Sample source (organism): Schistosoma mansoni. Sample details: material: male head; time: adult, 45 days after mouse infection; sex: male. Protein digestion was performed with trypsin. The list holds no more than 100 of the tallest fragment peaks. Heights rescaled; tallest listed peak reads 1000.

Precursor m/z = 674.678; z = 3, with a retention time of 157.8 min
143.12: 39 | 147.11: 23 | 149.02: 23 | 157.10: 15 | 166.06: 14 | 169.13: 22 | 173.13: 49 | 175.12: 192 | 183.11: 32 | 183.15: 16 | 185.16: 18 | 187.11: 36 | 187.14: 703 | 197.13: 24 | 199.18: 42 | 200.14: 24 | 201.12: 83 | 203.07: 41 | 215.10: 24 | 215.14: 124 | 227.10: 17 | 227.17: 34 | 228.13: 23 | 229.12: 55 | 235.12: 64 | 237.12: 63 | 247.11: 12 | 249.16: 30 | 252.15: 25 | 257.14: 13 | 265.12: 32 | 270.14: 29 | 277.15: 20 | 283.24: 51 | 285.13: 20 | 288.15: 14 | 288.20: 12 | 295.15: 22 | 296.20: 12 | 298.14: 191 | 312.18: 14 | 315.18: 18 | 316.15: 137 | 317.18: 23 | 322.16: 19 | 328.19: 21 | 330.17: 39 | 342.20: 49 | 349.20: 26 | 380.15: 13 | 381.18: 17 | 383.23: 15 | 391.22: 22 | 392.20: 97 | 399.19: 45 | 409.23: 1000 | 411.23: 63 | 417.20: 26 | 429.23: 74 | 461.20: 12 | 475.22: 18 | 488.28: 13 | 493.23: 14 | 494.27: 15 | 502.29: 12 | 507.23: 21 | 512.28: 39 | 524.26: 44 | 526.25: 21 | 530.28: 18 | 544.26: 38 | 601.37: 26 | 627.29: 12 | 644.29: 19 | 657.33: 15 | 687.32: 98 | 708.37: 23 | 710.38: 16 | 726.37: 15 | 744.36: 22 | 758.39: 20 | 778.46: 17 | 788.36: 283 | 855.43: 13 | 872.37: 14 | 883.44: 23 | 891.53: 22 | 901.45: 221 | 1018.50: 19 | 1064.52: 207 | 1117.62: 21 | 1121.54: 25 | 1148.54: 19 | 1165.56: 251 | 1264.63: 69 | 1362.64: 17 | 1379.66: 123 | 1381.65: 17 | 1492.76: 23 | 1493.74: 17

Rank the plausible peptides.
TIDSLLDVTYLTYDPHR - secure

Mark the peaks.
int. SL-CO: 173.13
y1: 175.12
int. SL-H2O: 183.11
int. DV-CO: 187.11
a2: 187.14
b2-H2O: 197.13
int. LL-CO: 199.18
int. SL: 201.12
int. DS: 203.07
int. DV: 215.10
b2: 215.14
int. LL: 227.17
int. ID: 229.12
int. PH: 235.12
int. TY-CO: 237.12
int. TY-H2O: 247.11
int. YL-CO: 249.16
int. TY: 265.12
int. YL: 277.15
y2-NH3: 295.15
int. IDS-H2O: 298.14
y2: 312.18
int. IDS: 316.15
int. LDV: 328.19
b3: 330.17
int. LLD: 342.20
int. TYD: 380.15
y3-H2O: 391.22
y3-NH3: 392.20
b4-H2O: 399.19
y3: 409.23
b4: 417.20
int. IDSL: 429.23
int. LTYD: 493.23
a5: 502.29
y4-NH3: 507.23
b5-H2O: 512.28
y4: 524.26
b5: 530.28
y5: 687.32
b7: 758.39
y6: 788.36
y7-H2O: 883.44
y7: 901.45
y8: 1064.52
y9-NH3: 1148.54
y9: 1165.56
y10: 1264.63
y11-NH3: 1362.64
y11: 1379.66
y12: 1492.76

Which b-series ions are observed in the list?
b2, b3, b4, b5 and b7.

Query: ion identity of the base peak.
The signal at m/z 409.23 is annotated y3: the last 3 residues (PHR), charge 1+.

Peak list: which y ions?
y1, y2, y3, y4, y5, y6, y7, y8, y9, y10, y11 and y12.

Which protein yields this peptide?
DUF3800 domain-containing protein (G4LX23), residues 233 to 249.